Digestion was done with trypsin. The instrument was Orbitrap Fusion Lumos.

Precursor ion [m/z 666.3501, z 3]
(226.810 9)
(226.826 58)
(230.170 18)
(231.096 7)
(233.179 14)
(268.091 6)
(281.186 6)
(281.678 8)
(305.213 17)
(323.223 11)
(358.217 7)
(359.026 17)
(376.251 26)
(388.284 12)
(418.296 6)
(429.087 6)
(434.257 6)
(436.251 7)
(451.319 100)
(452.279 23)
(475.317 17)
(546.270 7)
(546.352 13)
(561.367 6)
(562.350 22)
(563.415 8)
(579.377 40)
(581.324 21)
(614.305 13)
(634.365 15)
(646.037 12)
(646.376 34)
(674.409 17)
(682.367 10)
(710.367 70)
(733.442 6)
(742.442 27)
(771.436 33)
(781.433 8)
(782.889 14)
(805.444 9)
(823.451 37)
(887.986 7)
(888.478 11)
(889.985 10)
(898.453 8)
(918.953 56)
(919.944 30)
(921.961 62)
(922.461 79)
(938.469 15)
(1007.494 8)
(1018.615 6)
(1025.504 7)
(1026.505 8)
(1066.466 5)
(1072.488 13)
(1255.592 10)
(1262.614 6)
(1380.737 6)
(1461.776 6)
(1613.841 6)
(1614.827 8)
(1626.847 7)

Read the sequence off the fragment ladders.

For the precursor at m/z 666.3501 in charge state 3+, the neutral mass is 1996.028 Da.

From the C-terminus, the y series, with water plus one proton (19.018) as its origin:
y1 451.319: +432.301 = K(+304.21)
y2 579.377: +128.058 = Q
y3 742.442: +163.065 = Y
MH+ minus the last y ion: 1254.59 = an unresolved gap

b ladder (N-terminus first), start = proton (1.007):
b1 452.279: +451.272 = F with the terminal +304.21
b2 581.324: +129.045 = E
b3 710.367: +129.043 = E
b4 823.451: +113.084 = L/I
b5 938.469: +115.018 = maybe D
b6 1025.504: +87.035 = S
b8 1255.592: +230.088 = a gap (could be E + T, in either order)
What is left from the last b ion to MH+ less water: 723.43 = an unresolved gap

The steps fix [TMTpro]-FEEL[115.018]S[230.088]YQK[TMTpro], where a mass stands for residues that they leave open. L stands for leucine or isoleucine, which have the same mass.

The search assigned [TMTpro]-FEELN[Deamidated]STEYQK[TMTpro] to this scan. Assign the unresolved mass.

N[Deamidated] accounts for the 115.018 gap (calc. 115.027).
TE accounts for the 230.088 gap (calc. 230.090).
Peptide mass: 1996.029 Da (calculated).

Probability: 99%
Fragment assignments: y1 (451.319), y2 (579.377), y3 (742.442), y4^2+ (436.251), b1 (452.279), b2 (581.324), b3 (710.367), b4 (823.451), b5 (938.469), b6 (1025.504), b8 (1255.592), y2-H2O (561.367), y2-NH3 (562.350), y2-NH3^2+ (281.678), b4-H2O (805.444), b6-H2O (1007.494), a3 (682.367), intact tag (305.213), b6 isotope (1026.505)